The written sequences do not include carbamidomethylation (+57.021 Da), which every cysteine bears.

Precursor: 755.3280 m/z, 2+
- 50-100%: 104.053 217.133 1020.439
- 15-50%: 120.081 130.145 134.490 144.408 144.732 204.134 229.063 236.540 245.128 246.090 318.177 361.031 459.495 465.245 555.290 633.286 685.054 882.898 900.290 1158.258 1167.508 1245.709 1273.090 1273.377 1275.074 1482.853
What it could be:
  MNPFYNDYFNGK (confident, 99%)
Monoisotopic mass: 1508.6395 Da | Error: +1.3 ppm | Explained intensity: 36% | Backbone bonds with an ion: 6 of 11 | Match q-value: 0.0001 | Precursor neutral mass: 1508.641 Da
Fragment ions: 204.13 is y2, 318.18 is y3, 465.25 is y4, 1020.44 is y8, 1167.51 is y9, 246.09 is b2, 229.06 is b2-NH3, 104.05 is imm(M), 120.08 is imm(F)

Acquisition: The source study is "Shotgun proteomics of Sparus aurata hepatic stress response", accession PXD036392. This sample is of Sparus aurata origin. Proteins were digested with trypsin. Instrument for these spectra: Q Exactive.